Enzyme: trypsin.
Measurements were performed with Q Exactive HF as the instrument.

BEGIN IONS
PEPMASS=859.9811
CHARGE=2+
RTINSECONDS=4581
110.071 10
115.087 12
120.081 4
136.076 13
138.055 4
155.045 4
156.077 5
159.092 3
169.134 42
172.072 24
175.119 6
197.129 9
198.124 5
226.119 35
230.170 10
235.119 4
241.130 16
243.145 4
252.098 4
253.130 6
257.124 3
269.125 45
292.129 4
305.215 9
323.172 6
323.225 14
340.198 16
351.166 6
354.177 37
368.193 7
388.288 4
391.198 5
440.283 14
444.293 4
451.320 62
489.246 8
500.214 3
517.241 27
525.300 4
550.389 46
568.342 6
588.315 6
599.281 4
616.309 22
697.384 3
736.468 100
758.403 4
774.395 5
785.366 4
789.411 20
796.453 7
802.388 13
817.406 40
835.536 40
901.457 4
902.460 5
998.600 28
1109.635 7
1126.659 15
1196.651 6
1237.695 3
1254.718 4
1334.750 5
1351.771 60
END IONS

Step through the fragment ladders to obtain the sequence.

Taking the precursor at m/z 859.9811 with its charge of 2+, we get a neutral mass of 1717.948 Da.

y series (read from the C-terminus; start 19.018, water plus a proton):
y1 451.320: +432.302 = K(+304.21)
y2 550.389: +99.069 = V
y3 736.468: +186.079 = W
y4 835.536: +99.068 = V
y5 998.600: +163.064 = Y
y6 1126.659: +128.059 = Q
y7 1254.718: +128.059 = Q
y8 1351.771: +97.053 = P
The whole peptide (MH+) lies 367.18 above the last y ion, matching a stretch of undetermined residues

b series read N-terminus first; origin at a proton (1.007):
b2 172.072: +171.065 = a gap that may be G + N (this step gives no order)
b3 269.125: +97.053 = P
b4 368.193: +99.068 = V

Result: {171.065}PVPQQYVWVK[TMTpro], incomplete where a mass is shown.

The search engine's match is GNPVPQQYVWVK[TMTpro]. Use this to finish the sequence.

171.065 = GN (calculated 171.064)
Its calculated mass is 1717.948 Da, and the precursor gives 1717.948.

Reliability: 99%
Peaks accounted for: 451.320: y1 | 550.389: y2 | 736.468: y3 | 835.536: y4 | 998.600: y5 | 1126.659: y6 | 1254.718: y7 | 1351.771: y8 | 172.072: b2 | 269.125: b3 | 368.193: b4 | 1109.635: y6-NH3 | 1237.695: y7-NH3 | 1334.750: y8-NH3 | 155.045: b2-NH3 | 252.098: b3-NH3 | 351.166: b4-NH3 | 241.130: a3 | 340.198: a4 | 169.134: internal PV-CO | 197.129: internal PV | 198.124: internal PQ-CO | 226.119: internal PQ | 257.124: internal QQ | 292.129: internal QY | 354.177: internal PQQ | 391.198: internal QYV | 517.241: internal PQQY | 616.309: internal PQQYV | 802.388: internal PQQYVW | 136.076: immonium Y | 159.092: immonium W | 305.215: whole tag